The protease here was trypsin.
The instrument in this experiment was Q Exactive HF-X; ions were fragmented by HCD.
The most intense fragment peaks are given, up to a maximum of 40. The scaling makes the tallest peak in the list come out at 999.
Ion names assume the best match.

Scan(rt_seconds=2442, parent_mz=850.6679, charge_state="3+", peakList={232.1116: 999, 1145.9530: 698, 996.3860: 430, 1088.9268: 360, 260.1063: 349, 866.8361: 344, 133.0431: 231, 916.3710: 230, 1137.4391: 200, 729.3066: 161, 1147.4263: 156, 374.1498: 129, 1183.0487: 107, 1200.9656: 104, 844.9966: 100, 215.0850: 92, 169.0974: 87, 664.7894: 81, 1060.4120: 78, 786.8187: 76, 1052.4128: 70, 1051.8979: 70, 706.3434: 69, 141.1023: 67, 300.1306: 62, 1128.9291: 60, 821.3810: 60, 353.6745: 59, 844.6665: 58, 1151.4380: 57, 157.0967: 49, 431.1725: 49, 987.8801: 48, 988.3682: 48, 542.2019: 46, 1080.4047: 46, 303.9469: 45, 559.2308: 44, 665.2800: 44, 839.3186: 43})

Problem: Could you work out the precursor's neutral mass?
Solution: Neutral mass: 2548.982 Da; formula: (m/z − 1.00728) × 3.

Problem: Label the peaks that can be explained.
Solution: {"a1": 133.0431, "a2": 232.1116, "b2": 260.1063, "int NGQ": 300.1306, "y5++": 353.6745, "b3": 374.1498, "b4": 431.1725, "b5-NH3": 542.2019, "b5": 559.2308, "y11++": 664.7894, "y5": 706.3434, "y12++": 729.3066, "y13++": 786.8187, "precursor-H2O+++": 844.6665, "precursor-NH3+++": 844.9966, "y14++": 866.8361, "y15++": 916.3710, "y16-NH3++": 987.8801, "y16++": 996.3860, "y17-NH3++": 1051.8979, "y17++": 1060.4120, "y18-NH3++": 1080.4047, "y18++": 1088.9268, "y19-NH3++": 1137.4391, "y19++": 1145.9530}

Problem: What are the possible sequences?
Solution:
1. C[Carbamidomethyl]VNGQC[Carbamidomethyl]VC[Carbamidomethyl]DEGYTGEDC[Carbamidomethyl]SQRR - 0.99

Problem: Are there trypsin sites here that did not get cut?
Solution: Missed cleavage count: 1; located after R20.

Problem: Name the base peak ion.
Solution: The annotation at m/z 232.1116 is a2, which stands for the first 2 residues (CV), charge 1+, minus CO.

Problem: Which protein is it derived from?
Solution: Tenascin (Tnc, Q80YX1), residues 418 to 438.

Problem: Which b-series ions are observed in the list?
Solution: b2, b3, b4 and b5.